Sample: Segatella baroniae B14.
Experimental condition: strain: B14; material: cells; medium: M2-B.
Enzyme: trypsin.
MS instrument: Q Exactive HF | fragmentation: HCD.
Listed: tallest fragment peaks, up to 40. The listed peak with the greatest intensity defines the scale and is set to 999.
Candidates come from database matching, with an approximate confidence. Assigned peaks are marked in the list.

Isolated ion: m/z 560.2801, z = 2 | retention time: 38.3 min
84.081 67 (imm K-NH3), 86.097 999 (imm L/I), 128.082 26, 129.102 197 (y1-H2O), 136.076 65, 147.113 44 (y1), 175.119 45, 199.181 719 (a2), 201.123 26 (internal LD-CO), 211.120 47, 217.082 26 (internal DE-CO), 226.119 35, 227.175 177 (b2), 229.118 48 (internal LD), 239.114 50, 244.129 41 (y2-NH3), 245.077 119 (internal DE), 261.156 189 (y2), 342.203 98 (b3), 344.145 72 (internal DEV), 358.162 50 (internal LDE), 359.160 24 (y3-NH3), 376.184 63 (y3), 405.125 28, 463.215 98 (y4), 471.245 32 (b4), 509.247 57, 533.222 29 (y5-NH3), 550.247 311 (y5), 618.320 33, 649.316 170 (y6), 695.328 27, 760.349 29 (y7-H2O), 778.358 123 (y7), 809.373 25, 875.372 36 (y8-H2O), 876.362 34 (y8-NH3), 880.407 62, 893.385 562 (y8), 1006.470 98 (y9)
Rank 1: LLDEVSSDNK
ID confidence: almost certain
Matched intensity: 90%
Organism: Segatella baroniae